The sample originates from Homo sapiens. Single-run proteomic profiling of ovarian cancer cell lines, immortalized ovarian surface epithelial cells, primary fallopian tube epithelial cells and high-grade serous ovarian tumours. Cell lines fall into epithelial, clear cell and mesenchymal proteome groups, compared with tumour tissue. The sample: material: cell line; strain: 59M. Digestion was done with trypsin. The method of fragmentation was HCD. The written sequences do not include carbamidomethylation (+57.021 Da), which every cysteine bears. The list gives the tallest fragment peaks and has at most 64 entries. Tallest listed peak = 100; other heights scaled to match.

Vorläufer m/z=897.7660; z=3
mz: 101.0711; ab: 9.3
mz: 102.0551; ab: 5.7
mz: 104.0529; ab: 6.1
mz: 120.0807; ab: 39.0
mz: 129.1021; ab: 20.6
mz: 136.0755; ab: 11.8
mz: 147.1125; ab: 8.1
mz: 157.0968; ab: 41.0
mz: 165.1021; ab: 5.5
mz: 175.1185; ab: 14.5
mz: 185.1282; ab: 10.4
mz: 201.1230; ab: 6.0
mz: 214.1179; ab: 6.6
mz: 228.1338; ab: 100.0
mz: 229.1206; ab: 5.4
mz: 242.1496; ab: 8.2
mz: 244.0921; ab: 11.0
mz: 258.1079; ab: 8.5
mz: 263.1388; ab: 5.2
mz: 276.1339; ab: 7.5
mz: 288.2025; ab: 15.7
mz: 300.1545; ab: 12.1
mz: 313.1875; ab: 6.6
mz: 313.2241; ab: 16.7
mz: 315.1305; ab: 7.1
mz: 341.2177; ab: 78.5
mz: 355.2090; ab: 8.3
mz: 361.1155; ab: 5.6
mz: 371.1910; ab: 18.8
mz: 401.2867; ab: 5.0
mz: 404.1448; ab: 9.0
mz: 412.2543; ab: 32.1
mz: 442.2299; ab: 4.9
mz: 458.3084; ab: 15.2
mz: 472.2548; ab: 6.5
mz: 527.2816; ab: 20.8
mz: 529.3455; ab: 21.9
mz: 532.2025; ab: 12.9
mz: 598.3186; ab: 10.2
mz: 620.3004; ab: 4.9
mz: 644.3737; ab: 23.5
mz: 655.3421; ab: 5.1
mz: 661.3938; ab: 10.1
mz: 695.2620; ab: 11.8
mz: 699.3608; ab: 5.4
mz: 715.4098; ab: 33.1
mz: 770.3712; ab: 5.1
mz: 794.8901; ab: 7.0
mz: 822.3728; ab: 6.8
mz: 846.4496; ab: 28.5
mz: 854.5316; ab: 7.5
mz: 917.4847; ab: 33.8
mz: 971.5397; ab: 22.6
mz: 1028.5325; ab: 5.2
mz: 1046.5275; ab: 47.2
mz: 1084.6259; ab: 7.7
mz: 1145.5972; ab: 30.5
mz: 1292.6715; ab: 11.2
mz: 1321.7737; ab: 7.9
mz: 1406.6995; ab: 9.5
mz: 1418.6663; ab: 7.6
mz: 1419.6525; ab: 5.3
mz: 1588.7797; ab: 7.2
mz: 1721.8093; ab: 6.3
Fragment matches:
* 175.1185 = y1
* 288.2025 = y2
* 401.2867 = y3
* 458.3084 = y4
* 529.3455 = y5
* 644.3737 = y6
* 715.4098 = y7
* 846.4496 = y8
* 917.4847 = y9
* 1046.5275 = y10
* 1145.5972 = y11
* 1292.6715 = y12
* 1406.6995 = y13
* 1721.8093 = y16
* 157.0968 = b1
* 228.1338 = b2
* 341.2177 = b3
* 412.2543 = b4
* 527.2816 = b5
* 598.3186 = b6
* 655.3421 = b7
* 770.3712 = b8
* 129.1021 = a1
* 313.2241 = a3
* 185.1282 = internal AL
* 201.1230 = internal TV
* 242.1496 = internal AGI
* 244.0921 = internal DAG
* 258.1079 = internal ADA
* 300.1545 = internal LAD
* 315.1305 = internal ADAG
* 371.1910 = internal ALAD
* 102.0551 = immonium E
* 104.0529 = immonium M
* 120.0807 = immonium F
Plausible peptides: {"[Carbamyl]-LALADAGDTVEDANFVEAMADAGILR": "secure, 99%"}
Modifications: carbamylation on the N-terminus
Molecular formula: C114H183N31O42S
Explained intensity: 77%
Bonds covered: 22 of 25
Protein: Leucine--tRNA ligase, cytoplasmic (LARS1, Q9P2J5)
Order not fixed by the main ion series: T9-V10, E11-A13